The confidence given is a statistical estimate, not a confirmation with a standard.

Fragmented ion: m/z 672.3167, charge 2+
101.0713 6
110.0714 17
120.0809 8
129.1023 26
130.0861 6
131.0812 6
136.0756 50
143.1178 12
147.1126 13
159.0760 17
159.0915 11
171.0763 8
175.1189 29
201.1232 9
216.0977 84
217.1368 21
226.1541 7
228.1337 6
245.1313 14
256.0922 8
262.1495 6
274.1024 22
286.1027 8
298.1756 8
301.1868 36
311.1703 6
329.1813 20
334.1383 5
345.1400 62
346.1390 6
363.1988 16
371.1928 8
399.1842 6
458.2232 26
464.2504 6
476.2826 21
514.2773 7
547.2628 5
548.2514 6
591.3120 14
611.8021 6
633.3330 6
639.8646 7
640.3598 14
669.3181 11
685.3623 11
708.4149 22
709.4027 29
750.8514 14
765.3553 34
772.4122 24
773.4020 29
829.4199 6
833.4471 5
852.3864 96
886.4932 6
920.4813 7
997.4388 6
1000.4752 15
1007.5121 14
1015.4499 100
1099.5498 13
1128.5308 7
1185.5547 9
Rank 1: TGGLYSC[+71.0371]DITSR
Match confidence: 0.90
Also possible: none found
Modifications: propionamide on C7
Molecular formula: C55H90N16O21S
Monoisotopic mass: 1342.6187 Da
Explained intensity: 49%
Bond coverage: 10 of 11
From protein: Integrin alpha-6 (Itga6, Q61739)
Location: 80-91
Protein's organism: Mus musculus
Residues the ladder does not order: T1-G2
Annotated peaks: {"131.0812": "a2", "136.0756": "imm Y", "159.0760": "b2", "175.1189": "y1", "216.0977": "b3", "228.1337": "int. GGL", "262.1495": "y2", "301.1868": "a4", "311.1703": "b4-H2O", "329.1813": "b4", "363.1988": "y3", "476.2826": "y4", "591.3120": "y5", "765.3553": "y6", "852.3864": "y7", "997.4388": "y8-H2O", "1015.4499": "y8", "1128.5308": "y9", "1185.5547": "y10"}

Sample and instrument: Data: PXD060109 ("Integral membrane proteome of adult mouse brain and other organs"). The sample was obtained from Mus musculus. Recorded for this sample: genotype: wild type; material: intestine; extract: integral membrane fraction (carbonate-extracted); time: adult. Enzyme: trypsin.